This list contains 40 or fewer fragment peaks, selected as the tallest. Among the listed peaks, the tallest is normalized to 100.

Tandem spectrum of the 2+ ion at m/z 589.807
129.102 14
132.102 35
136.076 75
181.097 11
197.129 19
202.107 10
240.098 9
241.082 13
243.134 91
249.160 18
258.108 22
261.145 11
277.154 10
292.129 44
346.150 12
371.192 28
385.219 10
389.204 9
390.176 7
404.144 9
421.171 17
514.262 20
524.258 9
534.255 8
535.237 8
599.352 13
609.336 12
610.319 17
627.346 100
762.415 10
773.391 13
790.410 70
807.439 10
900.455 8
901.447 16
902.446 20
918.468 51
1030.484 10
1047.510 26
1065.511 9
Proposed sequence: KQQEIYQEL
Confidence in the match: confident, 99%
Calculated monoisotopic mass: 1177.5979 Da
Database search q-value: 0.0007
Taxon: Homo sapiens
Precursor neutral mass: 1177.599 Da
Fragment annotation: y1 at 132.102, imm(Y) at 136.076, internal QE-H2O at 240.098, y2-H2O at 243.134, internal IY-CO at 249.160, internal QE at 258.108, y2 at 261.145, internal IY at 277.154, internal YQ at 292.129, y3-H2O at 371.192, b3 at 385.219, y3 at 389.204, internal YQE at 421.171, b4 at 514.262, b8++ at 524.258, y4-H2O at 534.255, y4-NH3 at 535.237, a5 at 599.352, b5-H2O at 609.336, b5-NH3 at 610.319, b5 at 627.346, a6 at 762.415, b6-NH3 at 773.391, b6 at 790.410, b7-H2O at 900.455, b7-NH3 at 901.447, b7 at 918.468, b8-NH3 at 1030.484, b8 at 1047.510

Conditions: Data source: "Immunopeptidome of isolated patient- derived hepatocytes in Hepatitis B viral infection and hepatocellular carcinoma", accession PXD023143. Species: Homo sapiens. Keep in mind that nobody digested this sample with a protease before measuring it. Recorded with HCD fragmentation (instrument: Orbitrap Fusion Lumos).